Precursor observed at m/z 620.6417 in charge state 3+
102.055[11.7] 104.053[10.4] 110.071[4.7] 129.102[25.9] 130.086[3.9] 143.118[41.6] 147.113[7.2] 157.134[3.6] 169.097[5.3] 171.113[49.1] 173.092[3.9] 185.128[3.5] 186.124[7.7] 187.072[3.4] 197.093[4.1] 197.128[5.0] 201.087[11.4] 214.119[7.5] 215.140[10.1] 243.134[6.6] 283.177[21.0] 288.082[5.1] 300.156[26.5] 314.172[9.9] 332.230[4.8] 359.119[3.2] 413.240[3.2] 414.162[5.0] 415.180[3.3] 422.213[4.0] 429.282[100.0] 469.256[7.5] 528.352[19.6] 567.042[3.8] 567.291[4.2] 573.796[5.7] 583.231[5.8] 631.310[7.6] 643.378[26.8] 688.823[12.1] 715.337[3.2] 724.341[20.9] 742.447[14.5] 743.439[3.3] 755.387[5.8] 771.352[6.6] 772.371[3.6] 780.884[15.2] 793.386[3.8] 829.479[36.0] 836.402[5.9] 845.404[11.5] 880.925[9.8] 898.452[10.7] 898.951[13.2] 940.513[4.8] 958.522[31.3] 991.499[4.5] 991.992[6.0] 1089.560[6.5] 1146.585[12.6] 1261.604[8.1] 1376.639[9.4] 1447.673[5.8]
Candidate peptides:
1) VAELADDGMESVDVPGKK - 99%
Molecular formula: C78H130N20O30S | Precursor error: +2.7 ppm | Explained intensity: 87% | Backbone bonds with an ion: 16 of 17 | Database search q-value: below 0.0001 | Protein match: Transcription termination factor Rho (rho, B2UQ10) | Protein positions: 63-80 | Neutral mass: 1858.903 Da | Stretches of unproven order: G16-K17
Interpreted peaks: imm E = 102.055; imm M = 104.053; y1-H2O = 129.102; y1-NH3 = 130.086; a2 = 143.118; y1 = 147.113; internal LA-CO = 157.134; b2 = 171.113; internal AE-CO = 173.092; internal LA = 185.128; internal GK = 186.124; internal AD = 187.072; internal VP = 197.128; internal AE = 201.087; internal EL-CO = 215.140; internal EL = 243.134; internal PGK = 283.177; internal DDG = 288.082; b3 = 300.156; internal AEL = 314.172; y3 = 332.230; internal ADDG = 359.119; b4 = 413.240; internal LADD = 415.180; y4 = 429.282; y5 = 528.352; y11^2 = 573.796; y12^2 = 631.310; y6 = 643.378; y13^2 = 688.823; y14-H2O^2 = 715.337; y14^2 = 724.341; y7 = 742.447; b8 = 771.352; y15-NH3^2 = 772.371; y15^2 = 780.884; y8 = 829.479; y16-H2O^2 = 836.402; y16^2 = 845.404; y17^2 = 880.925; y9-H2O = 940.513; y9 = 958.522; y10 = 1089.560; y11 = 1146.585; y12 = 1261.604; y13 = 1376.639; y14 = 1447.673

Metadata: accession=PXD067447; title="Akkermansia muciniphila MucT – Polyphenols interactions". Organism: Akkermansia muciniphila ATCC BAA-835. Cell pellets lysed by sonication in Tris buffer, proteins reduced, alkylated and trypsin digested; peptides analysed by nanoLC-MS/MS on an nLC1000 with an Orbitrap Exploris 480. Protein cleavage by trypsin. Instrument: Orbitrap Exploris 480; fragmentation: HCD.